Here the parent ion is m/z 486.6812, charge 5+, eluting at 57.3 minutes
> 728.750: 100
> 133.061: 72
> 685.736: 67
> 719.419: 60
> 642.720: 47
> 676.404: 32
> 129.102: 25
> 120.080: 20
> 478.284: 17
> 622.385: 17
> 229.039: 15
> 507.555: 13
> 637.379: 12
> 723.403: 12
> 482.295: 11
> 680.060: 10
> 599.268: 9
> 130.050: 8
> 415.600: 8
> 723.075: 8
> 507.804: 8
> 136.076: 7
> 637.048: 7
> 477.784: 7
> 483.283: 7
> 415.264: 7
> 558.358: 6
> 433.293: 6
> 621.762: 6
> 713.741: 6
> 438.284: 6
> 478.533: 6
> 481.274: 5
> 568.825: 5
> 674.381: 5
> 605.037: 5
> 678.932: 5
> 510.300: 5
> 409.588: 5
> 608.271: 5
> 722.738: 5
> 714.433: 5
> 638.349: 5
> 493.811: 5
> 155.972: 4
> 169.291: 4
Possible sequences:
- KTRIIPRHLQLAIRNDEELN 0.90
Theoretical neutral mass: 2428.3663 Da | Share of listed intensity explained: 47% | Backbone bonds with an ion: 8 of 19 | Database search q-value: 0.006 | Neutral mass: 2428.370 Da
Interpreted peaks:
y1 +N 133.061
b7++ 433.293
b9++ +HL 558.358
b10++ +Q 622.385
b10+++ 415.264
b11++ +L 678.932
b16+++ 642.720
b17+++ +E 685.736
b18+++ +E 728.750
b10+++ 13C 415.600

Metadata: The sample material stems from Homo sapiens. The protease used was Lys-N. Instrument: Orbitrap Eclipse, HCD.